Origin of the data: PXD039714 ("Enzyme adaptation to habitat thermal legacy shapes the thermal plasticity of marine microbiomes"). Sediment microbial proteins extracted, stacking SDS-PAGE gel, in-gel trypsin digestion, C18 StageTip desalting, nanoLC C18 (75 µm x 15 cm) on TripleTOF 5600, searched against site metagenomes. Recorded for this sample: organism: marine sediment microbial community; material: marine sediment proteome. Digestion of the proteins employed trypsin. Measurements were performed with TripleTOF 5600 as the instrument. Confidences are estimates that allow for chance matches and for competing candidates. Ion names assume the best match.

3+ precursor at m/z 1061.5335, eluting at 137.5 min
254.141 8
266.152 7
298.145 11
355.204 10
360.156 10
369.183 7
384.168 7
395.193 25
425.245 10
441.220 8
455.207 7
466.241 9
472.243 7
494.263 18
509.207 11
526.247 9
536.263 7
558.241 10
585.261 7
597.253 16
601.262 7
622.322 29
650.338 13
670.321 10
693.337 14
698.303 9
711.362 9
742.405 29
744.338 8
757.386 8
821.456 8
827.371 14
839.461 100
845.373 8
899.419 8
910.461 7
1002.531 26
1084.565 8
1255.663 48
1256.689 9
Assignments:
ion	m/z
int PPAE	395.193
int PPAEV	494.263
b6	601.262
y7	742.405
y8-H2O	821.456
b9-NH3	827.371
y8	839.461
y9	1002.531
y10-NH3	1084.565
y12	1255.663
Leading candidate: FPNGNAAATPLVDKDITSDPGVYPPAEVQAK - 60%; or something else - 40%